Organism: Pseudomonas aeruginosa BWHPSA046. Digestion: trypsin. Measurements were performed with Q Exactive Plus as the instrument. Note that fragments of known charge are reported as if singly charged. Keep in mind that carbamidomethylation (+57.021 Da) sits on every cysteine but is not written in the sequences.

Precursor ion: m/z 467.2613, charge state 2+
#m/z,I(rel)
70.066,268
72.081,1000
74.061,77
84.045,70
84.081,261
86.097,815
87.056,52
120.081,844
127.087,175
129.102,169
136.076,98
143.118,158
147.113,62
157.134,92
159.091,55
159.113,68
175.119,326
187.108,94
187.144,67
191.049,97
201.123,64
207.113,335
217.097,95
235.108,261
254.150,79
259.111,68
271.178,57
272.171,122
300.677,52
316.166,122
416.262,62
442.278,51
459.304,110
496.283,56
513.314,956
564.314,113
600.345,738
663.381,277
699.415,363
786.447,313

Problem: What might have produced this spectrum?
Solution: FSVSPGALR
Confidence: confident

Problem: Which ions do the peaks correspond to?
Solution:
ion	m/z
immonium V	72.081
y5	513.314
immonium F	120.081
immonium L/I	86.097
y6	600.345
y7	699.415
a2	207.113
y1	175.119
y8	786.447
immonium P	70.066
b2	235.108
b3-H2O	316.166
b2-H2O	217.097
internal-SV	187.108
internal-SV-CO	159.113
y4	416.262
y2-NH3	271.178
y5-NH3	496.283
y6^2	300.677

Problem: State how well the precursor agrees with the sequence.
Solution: Theoretical m/z 467.2613; mass error +0.1 ppm.

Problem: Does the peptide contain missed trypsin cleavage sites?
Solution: None.